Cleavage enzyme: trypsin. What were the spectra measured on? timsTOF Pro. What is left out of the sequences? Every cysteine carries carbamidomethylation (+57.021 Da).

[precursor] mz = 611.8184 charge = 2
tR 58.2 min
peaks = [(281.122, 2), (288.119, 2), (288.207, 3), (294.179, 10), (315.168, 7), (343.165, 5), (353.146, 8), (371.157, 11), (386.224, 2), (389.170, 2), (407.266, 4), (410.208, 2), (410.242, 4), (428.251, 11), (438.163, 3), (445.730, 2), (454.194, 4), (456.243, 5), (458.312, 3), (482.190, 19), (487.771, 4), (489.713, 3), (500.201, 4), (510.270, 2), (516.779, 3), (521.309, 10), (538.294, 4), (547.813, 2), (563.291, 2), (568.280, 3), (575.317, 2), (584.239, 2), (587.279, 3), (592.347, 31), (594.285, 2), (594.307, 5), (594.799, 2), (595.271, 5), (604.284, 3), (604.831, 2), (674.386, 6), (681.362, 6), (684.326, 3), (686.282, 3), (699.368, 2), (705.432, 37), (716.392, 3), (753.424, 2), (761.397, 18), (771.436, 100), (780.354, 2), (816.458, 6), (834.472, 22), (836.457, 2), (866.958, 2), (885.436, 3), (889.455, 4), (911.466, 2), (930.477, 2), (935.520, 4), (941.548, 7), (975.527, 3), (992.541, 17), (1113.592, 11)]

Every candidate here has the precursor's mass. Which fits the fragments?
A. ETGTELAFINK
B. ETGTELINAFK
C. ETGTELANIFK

Option: C; peptide: ETGTELANIFK.

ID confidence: 99%
Ions assigned: 288.119 [b3]; 294.179 [y2]; 371.157 [b4-H2O]; 389.170 [b4]; 407.266 [y3]; 487.771 [y9-H2O^2+]; 500.201 [b5-H2O]; 521.309 [y4]; 538.294 [y10-H2O^2+]; 575.317 [y5-NH3]; 592.347 [y5]; 684.326 [b7-H2O]; 705.432 [y6]; 816.458 [y7-H2O]; 834.472 [y7]; 935.520 [y8]; 975.527 [y9-NH3]; 992.541 [y9]